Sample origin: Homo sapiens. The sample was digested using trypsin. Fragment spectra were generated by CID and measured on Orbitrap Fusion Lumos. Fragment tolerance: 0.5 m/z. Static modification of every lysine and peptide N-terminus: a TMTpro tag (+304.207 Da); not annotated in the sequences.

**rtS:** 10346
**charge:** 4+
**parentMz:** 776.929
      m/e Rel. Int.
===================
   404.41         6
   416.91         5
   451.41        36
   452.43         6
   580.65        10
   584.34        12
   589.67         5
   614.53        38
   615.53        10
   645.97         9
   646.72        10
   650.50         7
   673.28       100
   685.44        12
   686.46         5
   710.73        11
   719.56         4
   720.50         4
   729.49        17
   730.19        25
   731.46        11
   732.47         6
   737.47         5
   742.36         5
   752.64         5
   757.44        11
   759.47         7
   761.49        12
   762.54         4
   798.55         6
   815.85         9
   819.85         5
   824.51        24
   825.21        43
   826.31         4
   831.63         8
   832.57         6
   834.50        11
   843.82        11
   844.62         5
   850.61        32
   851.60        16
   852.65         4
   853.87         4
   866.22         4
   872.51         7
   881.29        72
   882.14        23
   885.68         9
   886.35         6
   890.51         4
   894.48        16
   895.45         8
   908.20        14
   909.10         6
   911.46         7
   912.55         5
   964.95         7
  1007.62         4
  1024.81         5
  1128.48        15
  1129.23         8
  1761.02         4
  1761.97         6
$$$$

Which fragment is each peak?
y1+ +K 451.41
y2+ +Y 614.53
y3+ +F 761.49
y4+ +E 890.51
y8++ 673.28
y9++ +I 729.49
y11++ +DL 843.82
y12++ +E 908.20
y13++ +L 964.95
y16++ +PTE 1128.48
b1+ +V 404.41
b3+ +FV 650.50
b4+ +S 737.47
b5+ +L 850.61
b9++ 645.97
b10++ +E 710.73
b12++ +DL 824.51
b13+ +I 1761.02
b13++ 881.29
y11-H2O++ 834.50
b4-H2O+ 719.56
b12-H2O++ 815.85
y1+ M+1 452.43
y2+ M+1 615.53
y3+ M+1 762.54
b5+ M+1 851.60

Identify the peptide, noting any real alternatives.
- VFVSLPTELEDLIPEVEEFYK 0.99